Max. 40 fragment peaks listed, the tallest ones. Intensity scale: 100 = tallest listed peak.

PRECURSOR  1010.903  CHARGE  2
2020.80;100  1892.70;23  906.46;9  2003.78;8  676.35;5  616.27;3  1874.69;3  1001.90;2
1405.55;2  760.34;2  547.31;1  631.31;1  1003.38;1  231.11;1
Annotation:
m/z 1405.55: y11+
m/z 616.27: b5+
m/z 1003.38: b8+ +EEE
m/z 1874.69: b15+
m/z 1001.90: precursor-H2O++
m/z 2020.80: precursor+
Best hit: SQREDEEEEEGENYQK and a sodium ion in place of a proton (+21.982 Da), position not fixed by the fragments
Assignment confidence: 40%
Alternative assignments: other, 60%

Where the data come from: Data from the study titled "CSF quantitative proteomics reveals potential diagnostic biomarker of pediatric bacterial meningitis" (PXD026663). The sample was obtained from Homo sapiens. CSF 50 ul, RapigestSF denaturation, DTT reduction, IAM alkylation, overnight trypsin digestion, desalting; nanoLC (EASY-nLC 1000) Q Exactive Plus, 120 min gradient, DDA HCD. Recorded for this sample: material: cerebrospinal fluid. Protein digestion was performed with trypsin. The software merged each recognised isotope cluster into one peak at charge 1.